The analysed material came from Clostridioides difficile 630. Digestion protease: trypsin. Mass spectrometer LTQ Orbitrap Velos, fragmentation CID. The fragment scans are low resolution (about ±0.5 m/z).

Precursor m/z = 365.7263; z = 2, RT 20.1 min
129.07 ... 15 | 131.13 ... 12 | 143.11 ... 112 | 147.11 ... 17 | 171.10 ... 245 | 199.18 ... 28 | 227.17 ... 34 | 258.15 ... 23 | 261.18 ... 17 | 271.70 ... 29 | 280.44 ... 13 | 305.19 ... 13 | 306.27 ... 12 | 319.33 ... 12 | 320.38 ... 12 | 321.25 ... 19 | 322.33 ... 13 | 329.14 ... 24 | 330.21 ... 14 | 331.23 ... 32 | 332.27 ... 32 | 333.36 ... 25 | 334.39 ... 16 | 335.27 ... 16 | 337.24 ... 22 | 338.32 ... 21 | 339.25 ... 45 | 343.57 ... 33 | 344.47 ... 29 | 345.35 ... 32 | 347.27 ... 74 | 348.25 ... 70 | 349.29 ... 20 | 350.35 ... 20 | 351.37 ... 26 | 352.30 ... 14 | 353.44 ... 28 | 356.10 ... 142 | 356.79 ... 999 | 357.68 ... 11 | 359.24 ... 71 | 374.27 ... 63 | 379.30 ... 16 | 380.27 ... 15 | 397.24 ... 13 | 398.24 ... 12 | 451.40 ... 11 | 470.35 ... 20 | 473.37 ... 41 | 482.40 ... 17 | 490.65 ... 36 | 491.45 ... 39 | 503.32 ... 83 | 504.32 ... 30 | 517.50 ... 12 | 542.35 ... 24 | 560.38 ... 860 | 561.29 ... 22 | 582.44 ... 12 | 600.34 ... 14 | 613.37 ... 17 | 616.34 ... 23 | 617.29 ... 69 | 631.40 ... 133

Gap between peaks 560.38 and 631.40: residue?
The spacing of 71.02 matches alanine (A), whose residue mass is 71.04.

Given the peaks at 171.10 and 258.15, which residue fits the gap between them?
The distance between the peaks is 87.05, which fits the residue mass of serine (S), 87.03.

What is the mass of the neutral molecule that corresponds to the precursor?
Neutral mass: 729.438 Da; formula: (m/z − 1.00728) × 2.

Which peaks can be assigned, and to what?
{"y3 +LNK": 374.27, "y4 +V": 473.37, "y5 +S": 560.38, "y6 +A": 631.40, "b2 +VA": 171.10, "b3 +S": 258.15, "y5-H2O": 542.35, "b4-H2O": 339.25, "a2": 143.11, "prec-H2O²⁺": 356.79, "y5+i": 561.29}

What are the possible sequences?
VASVLNK
Posterior probability: 0.99

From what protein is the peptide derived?
Elongation factor G (EF-G) (fusA1, Q18CA6), residues 373 to 379.

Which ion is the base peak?
Identity of m/z 356.79: prec-H2O²⁺ - the whole peptide after loss of water.

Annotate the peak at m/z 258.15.
m/z: 258.15 | Ion: b3 | Description: the first 3 residues (VAS), charge 1+

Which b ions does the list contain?
b2 and b3.